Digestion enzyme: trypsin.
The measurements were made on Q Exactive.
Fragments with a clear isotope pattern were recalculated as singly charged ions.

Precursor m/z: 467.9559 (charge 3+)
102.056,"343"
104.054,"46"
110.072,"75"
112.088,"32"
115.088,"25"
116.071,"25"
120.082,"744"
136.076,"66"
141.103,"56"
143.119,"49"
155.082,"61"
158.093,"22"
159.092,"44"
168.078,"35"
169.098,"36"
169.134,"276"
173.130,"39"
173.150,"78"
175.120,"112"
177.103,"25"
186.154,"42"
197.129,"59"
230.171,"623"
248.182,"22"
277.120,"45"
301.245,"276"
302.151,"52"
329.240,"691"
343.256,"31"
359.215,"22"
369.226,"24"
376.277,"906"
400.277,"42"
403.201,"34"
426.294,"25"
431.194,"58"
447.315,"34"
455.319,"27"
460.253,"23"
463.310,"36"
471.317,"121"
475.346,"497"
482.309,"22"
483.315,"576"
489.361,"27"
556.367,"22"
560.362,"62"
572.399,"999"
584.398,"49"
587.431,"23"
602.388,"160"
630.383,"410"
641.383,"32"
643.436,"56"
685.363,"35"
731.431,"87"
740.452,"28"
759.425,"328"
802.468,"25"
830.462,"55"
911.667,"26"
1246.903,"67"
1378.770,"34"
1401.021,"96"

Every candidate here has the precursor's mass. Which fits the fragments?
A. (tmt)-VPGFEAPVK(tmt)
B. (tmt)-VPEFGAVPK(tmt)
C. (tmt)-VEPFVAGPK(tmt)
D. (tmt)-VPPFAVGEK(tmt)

The peptide is (tmt)-VPGFEAPVK(tmt) (A).

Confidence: confident, 99%
Interpreted peaks: [(572.399, "y3"), (376.277, "y1"), (120.082, "imm. F"), (329.240, "b1"), (230.171, "whole tag"), (483.315, "b3"), (475.346, "y2"), (630.383, "b4"), (102.056, "imm. E"), (759.425, "b5"), (169.134, "int(PV-CO)"), (301.245, "a1"), (602.388, "a4"), (731.431, "a5"), (155.082, "int(PG)"), (197.129, "int(PV)"), (431.194, "int(PGFE)"), (141.103, "int(AP-CO)"), (643.436, "y4"), (830.462, "b6"), (302.151, "int(PGF)"), (277.120, "int(FE)"), (169.098, "int(AP)"), (455.319, "a3"), (426.294, "b2"), (802.468, "a6")]